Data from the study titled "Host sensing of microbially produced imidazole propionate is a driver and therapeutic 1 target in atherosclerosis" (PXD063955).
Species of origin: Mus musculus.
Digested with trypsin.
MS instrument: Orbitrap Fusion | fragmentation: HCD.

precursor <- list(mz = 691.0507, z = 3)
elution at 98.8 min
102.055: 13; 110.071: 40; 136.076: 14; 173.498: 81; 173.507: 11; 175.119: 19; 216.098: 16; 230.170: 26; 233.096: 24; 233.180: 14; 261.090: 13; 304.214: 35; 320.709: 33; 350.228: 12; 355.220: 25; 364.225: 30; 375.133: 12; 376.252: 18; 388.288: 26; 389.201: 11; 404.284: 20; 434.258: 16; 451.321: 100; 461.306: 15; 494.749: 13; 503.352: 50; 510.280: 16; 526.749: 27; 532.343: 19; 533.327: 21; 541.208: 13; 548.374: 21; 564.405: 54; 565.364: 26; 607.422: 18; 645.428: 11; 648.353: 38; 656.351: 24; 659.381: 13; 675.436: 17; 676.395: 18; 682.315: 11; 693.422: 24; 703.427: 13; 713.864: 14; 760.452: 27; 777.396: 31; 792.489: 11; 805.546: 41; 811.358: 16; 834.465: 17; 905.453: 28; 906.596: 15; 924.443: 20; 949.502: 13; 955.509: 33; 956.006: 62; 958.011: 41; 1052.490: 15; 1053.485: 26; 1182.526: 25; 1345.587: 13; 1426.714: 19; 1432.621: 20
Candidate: [TMTpro]-GVAIN[Deamidated]MVTEEDK[TMTpro]R (prob. 50%)
Explained peaks:
  304.214 y2(2+)
  760.452 b5
  656.351 y8(2+)
  1426.714 y9
  175.119 y1
  532.343 b3
  607.422 y2
  834.465 y4-17
  461.306 b2
  713.864 y9(2+)
  102.055 imm E
  645.428 b4